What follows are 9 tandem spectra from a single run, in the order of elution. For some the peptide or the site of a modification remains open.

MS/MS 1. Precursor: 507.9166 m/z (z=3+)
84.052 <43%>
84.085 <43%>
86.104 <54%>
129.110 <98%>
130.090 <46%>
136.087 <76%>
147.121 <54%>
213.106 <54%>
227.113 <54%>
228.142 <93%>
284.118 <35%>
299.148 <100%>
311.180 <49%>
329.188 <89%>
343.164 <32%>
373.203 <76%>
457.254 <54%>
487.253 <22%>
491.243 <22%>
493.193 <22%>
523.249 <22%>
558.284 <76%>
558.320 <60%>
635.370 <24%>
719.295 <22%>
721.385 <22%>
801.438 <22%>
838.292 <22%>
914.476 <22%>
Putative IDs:
* VQTM(+15.99)MQDLANPEK with an M+1 precursor, weak, 50%
* VQTMM(+15.99)QDLANPEK with an M+1 precursor, very weak, 10%
* none of these, weak, 40%
The site of the modification is ambiguous.
Peak labels (top candidate): 373.203 -> y3+; 487.253 -> y4+; 558.284 -> y5+; 523.249 -> y9++; 329.188 -> b3+

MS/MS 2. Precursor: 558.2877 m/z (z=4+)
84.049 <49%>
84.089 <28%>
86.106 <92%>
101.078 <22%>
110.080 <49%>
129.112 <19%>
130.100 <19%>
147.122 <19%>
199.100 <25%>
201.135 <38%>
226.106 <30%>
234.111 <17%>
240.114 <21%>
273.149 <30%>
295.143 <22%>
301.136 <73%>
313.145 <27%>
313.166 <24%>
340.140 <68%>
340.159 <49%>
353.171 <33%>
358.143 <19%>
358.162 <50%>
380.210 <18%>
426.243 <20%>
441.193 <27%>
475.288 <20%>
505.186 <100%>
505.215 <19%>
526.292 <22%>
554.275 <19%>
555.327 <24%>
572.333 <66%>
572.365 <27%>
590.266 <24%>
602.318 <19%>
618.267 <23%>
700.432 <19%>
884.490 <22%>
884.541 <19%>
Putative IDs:
* HYGM(+15.99)LEDIQQNPSKPTNLK with an M+1 precursor, very weak, 30%
* HYGM(+15.99)LEDIQQNPSKPTNIK with an M+1 precursor, very weak, 30%
* none of these, weak, 40%
Leucine and isoleucine cannot be told apart here.
Peak labels (top candidate): 475.288 -> y4+; 572.333 -> y5+; 700.432 -> y6+; 505.186 -> b4+; 618.267 -> b5+; 340.140 -> b3-H2O+; 340.159 -> int(QNP); 358.162 -> int(LED)

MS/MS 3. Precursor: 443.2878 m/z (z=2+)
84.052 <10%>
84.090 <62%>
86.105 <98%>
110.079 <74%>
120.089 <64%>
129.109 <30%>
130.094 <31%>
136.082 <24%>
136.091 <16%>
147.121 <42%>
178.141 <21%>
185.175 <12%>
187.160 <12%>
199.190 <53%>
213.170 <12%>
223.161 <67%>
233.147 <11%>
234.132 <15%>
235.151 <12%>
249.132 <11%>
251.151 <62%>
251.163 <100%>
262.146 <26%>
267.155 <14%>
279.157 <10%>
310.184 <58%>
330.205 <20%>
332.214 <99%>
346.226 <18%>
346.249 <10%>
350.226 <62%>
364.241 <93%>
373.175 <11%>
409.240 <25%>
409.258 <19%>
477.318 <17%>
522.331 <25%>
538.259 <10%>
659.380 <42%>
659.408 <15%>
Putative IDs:
* LIHLVYK, moderate, 80%
* none of these, very weak, 20%
Peak labels: 409.240 -> y3+; 522.331 -> y4+; 659.380 -> y5+; 364.241 -> b3+; 477.318 -> b4+; 346.226 -> b3-H2O+

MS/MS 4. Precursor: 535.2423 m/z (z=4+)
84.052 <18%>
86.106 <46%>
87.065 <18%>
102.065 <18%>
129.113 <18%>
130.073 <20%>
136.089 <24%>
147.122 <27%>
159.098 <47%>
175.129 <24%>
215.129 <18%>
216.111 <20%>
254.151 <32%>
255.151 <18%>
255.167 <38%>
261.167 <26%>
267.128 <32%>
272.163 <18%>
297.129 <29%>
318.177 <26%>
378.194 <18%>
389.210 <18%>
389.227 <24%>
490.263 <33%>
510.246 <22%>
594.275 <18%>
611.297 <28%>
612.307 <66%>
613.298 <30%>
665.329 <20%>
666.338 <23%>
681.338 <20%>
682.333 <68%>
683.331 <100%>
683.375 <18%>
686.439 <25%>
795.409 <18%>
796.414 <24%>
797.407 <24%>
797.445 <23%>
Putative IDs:
* SSSN(+0.98)GMANNANTPSWQTAGGGK, very weak, 25%
* SSSNGMANNANTPSWQTAGGGK with an M+1 precursor, very weak, 15%
* SSSNGMANNAN(+0.98)TPSWQTAGGGK, very weak, 5%
* SSSNGMAN(+0.98)NANTPSWQTAGGGK, very weak, 5%
* none of these, weak, 50%
Either deamidation, or the instrument picked a heavier isotope.
Peak labels (top candidate): 318.177 -> y4+; 389.210 -> y5+; 490.263 -> y6+

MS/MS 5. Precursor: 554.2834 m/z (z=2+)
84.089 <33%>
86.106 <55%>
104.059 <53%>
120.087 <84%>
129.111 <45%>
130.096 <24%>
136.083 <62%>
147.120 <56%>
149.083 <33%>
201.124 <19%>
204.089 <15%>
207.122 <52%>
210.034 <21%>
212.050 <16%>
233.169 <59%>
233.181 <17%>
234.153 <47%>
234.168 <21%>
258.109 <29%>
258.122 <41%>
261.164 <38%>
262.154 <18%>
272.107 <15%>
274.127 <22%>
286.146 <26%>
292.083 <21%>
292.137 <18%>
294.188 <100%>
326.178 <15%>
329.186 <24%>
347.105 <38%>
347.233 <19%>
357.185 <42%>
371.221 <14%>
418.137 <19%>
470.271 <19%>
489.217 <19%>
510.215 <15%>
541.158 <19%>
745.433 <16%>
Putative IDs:
* MC(+57.02)ADAVIISK, very weak, 30%
* none of these, moderate, 70%
Peak labels: 347.233 -> y3+; 745.433 -> y7+; 292.083 -> b2+

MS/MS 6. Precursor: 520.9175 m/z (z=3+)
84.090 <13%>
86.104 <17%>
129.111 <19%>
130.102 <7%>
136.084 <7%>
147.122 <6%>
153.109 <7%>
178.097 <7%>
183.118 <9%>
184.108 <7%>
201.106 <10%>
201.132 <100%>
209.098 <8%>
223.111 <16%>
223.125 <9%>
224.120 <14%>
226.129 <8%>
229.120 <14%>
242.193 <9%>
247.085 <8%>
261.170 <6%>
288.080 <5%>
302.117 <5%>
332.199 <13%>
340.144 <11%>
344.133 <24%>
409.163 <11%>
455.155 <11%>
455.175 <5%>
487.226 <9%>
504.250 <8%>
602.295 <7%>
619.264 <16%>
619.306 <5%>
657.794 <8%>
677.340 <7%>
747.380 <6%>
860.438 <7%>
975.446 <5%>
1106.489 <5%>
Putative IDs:
* DLEPMDLKN(+0.98)GDANK, strong, 85%
* none of these, very weak, 15%
Peak labels: 332.199 -> y3+; 224.120 -> y4++; 504.250 -> y5+; 619.264 -> y6+; 747.380 -> y7+; 860.438 -> y8+; 602.295 -> y11++; 229.120 -> b2+; 487.226 -> y5-NH3+; 657.794 -> y12-H2O++; 340.144 -> b3-H2O+

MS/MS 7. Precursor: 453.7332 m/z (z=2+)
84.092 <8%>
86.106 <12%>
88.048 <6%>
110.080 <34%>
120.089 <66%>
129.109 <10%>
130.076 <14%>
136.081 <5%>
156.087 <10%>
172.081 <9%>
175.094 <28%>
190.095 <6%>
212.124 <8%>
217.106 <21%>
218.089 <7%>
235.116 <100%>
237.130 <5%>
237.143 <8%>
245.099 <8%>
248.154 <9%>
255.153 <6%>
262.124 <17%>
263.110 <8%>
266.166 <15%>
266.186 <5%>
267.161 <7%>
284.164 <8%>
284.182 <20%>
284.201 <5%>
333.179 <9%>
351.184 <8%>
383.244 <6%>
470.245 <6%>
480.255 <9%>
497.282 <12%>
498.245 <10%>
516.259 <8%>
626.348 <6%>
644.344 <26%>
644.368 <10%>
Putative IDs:
* DFFNVHK, moderate, 65%
* none of these, very weak, 35%
Peak labels: 383.244 -> y3+; 497.282 -> y4+; 644.344 -> y5+; 480.255 -> y4-NH3+

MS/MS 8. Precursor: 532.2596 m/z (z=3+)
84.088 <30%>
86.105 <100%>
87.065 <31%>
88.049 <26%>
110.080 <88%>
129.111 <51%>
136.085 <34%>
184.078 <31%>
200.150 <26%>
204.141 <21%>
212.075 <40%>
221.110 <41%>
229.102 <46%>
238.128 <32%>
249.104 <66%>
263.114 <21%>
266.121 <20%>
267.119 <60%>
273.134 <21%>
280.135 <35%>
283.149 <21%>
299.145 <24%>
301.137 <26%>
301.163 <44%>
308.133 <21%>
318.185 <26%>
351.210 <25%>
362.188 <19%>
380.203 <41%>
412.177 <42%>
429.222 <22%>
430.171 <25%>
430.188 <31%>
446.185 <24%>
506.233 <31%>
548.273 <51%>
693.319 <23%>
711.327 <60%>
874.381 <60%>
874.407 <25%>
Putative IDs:
* NNIIEHYYTENGK, moderate, 65%
* none of these, very weak, 35%
Peak labels: 548.273 -> y5+; 711.327 -> y6+; 874.407 -> y7+; 506.233 -> y8++; 430.188 -> y4-NH3+; 266.121 -> y5-NH3++; 693.319 -> y6-H2O+

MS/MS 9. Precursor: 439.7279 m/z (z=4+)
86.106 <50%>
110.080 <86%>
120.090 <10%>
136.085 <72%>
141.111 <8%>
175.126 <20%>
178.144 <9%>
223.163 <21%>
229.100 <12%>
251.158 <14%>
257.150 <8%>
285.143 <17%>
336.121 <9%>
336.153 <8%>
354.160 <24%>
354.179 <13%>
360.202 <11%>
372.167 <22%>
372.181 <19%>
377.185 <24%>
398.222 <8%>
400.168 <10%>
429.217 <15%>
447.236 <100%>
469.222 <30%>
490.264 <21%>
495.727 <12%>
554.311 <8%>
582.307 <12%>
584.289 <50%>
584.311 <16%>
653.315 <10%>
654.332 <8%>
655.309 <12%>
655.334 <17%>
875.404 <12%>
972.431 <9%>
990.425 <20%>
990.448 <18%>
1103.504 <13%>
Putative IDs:
* APSFHIIN(+0.98)GYAHSNAR, strong, 85%
* none of these, very weak, 15%
Peak labels: 360.202 -> y3+; 447.236 -> y4+; 584.289 -> y5+; 655.334 -> y6+; 990.448 -> y9+; 495.727 -> y9++; 429.217 -> y4-H2O+; 972.431 -> y9-H2O+; 336.121 -> int(N(+0.98)GY); 354.160 -> int(SFH-H2O); 372.167 -> int(SFH); 398.222 -> int(FHI); 469.222 -> int(PSFH); 582.307 -> int(PSFHI)

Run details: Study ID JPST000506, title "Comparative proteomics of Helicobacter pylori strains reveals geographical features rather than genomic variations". Sample conditions: organism: Helicobacter pylori. The sample was digested using trypsin.